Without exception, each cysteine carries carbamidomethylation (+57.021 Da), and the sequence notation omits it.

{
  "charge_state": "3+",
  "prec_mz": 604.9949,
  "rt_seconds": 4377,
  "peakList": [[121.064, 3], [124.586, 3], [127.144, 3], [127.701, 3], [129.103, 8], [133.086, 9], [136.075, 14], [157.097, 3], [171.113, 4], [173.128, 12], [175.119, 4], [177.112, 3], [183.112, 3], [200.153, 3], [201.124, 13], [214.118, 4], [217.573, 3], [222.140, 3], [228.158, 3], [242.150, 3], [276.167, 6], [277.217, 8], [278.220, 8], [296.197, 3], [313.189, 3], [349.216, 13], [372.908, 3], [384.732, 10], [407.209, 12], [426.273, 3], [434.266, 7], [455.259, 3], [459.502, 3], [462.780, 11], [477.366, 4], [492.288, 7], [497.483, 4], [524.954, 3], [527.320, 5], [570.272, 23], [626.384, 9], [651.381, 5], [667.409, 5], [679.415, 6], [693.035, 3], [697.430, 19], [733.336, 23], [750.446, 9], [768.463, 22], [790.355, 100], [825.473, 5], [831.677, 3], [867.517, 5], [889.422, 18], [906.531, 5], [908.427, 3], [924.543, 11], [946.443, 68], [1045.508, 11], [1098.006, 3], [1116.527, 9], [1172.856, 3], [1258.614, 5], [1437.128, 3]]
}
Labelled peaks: y1 +R (175.119), y2 +T (276.167), y3 +M (407.209), y4 +Y (570.272), y5 +Y (733.336), y6 +G (790.355), y7 +V (889.422), y8 +G (946.443), y9 +V (1045.508), y12 +AAA (1258.614), b2 +VT (201.124), b7 (626.384), b8 +A (697.430), b9 +A (768.463), b10 +V (867.517), b11 +G (924.543), b2-H2O (183.112), b3-H2O (296.197), b8-H2O (679.415), b9-H2O (750.446), b11-H2O (906.531), a2 (173.128), internal-VG-CO (129.103), internal-VG (157.097), internal-LG (171.113), internal-AAA (214.118), internal-LGA (242.150), internal-GALA (313.189), Imm-Y (136.075)
Leading candidate: VTLGALAAAVGVGYYMTR (0.99)
Mods: none | Molecular formula: C82H133N21O23S | Mass error: +1.4 ppm | Share of listed intensity explained: 72% | Backbone bonds with an ion: 13 of 17 | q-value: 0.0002 | Protein match: Uncharacterized protein C1393.12 (SPCC1393.12, O94724) | Position in protein: 5-22 | Observed mass: 1811.963 Da | Order taken from the database: V1-T2, L3-L6

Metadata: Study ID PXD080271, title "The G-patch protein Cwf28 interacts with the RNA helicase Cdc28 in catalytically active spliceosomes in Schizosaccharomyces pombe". The sample material stems from Schizosaccharomyces pombe. The study asks which proteins associate with the essential fission yeast G-patch protein Cwf28, to place it within the spliceosome. Native Cwf28-containing complexes were isolated by tandem affinity purification from a TAP-tagged strain and identified by LC-MS/MS. Two biological replicates were each measured in technical duplicate, with no control pulldown. Conditions of this sample: strain: h- cwf28-TAP::KanMX4; genotype: Cwf28 C-terminally TAP-tagged; material: tandem affinity purification eluate from cells; treatment: bait: Cwf28-TAP; medium: YE + 5S, 32 °C; extract: tandem affinity purification, tryptic digest. The peptides result from digestion with trypsin. Note that the data were acquired on LTQ Orbitrap Elite with HCD fragmentation.